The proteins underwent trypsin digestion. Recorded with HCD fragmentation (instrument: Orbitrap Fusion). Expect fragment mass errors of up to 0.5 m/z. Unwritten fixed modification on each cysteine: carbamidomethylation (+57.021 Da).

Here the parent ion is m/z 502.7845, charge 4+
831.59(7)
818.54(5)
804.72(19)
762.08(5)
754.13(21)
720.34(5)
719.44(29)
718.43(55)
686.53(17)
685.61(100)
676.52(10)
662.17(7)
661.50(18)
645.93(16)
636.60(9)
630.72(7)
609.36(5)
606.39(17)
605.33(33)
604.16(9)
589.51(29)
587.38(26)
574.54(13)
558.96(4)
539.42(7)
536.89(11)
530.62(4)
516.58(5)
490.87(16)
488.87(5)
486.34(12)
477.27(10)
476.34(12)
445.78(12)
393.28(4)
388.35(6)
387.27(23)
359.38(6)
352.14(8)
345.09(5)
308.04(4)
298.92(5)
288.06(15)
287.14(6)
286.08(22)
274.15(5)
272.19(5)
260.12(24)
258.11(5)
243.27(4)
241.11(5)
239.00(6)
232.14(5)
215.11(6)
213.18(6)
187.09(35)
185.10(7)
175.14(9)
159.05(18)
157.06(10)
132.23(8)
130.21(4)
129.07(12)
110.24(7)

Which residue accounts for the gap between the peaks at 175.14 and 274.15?
The step is 99.01; valine (V) has residue mass 99.07 and matches it.

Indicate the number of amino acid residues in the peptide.
It has 17 residues.

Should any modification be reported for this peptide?
No, none to report.

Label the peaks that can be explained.
y1-18 at 157.06, immonium W at 159.05, y1 at 175.14, a2 at 260.12, y2 at 274.15, b2 at 288.06, y3 at 387.27, y3 13C at 388.35, y4 at 486.34, y14^3 at 536.89, y15^3 at 574.54, y5 at 587.38, b10^2 at 589.51, b11^2 at 645.93, y12-18^2 at 676.52, y12^2 at 685.61, y6 at 718.43, y6 13C at 719.44, y13^2 at 754.13, b13^2 at 762.08, y14^2 at 804.72, y7 at 831.59

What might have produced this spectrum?
TWITHPVRADIMTVLVR (0.99)

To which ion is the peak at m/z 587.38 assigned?
The m/z 587.38 peak is y5, meaning the last 5 residues (TVLVR), charge 1+.

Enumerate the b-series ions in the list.
b2, b10, b11 and b13.

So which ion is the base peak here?
The ion y12^2 gives the peak at m/z 685.61; it corresponds to the last 12 residues (PVRADIMTVLVR), charge 2+.

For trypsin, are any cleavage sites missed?
The count is 1, after R8.